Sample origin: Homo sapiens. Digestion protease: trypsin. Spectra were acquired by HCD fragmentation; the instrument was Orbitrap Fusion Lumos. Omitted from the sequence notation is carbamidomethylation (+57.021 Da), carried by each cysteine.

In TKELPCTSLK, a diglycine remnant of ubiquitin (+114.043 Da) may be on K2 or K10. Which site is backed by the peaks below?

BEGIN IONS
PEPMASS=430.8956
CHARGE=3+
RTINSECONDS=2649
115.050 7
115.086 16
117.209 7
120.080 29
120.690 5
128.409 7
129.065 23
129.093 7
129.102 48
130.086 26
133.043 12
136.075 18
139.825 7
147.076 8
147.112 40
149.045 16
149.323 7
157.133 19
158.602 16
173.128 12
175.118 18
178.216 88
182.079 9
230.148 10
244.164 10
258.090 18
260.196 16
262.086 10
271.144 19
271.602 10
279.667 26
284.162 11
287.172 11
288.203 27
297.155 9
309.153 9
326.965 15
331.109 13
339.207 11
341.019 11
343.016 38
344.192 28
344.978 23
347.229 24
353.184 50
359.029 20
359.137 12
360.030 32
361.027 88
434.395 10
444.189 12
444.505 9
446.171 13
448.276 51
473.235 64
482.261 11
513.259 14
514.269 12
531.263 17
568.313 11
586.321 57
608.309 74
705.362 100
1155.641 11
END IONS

With the modification at K2, the peptide reads TK(+114.04)ELPCTSLK. On the basis of b3 at 473.235, y5 at 608.309 and y6 at 705.362, the site that fits is K2, not K10.

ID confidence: 99%
Identified fragments:
705.362: y6
608.309: y5
473.235: b3
586.321: b4
448.276: y4
353.184: y6^2
129.102: y1-18
147.112: y1
344.192: b2
130.086: y1-17
347.229: y3
260.196: y2
446.171: internal PCTS
133.043: imm C(cam)
359.137: internal PCT
568.313: b4-18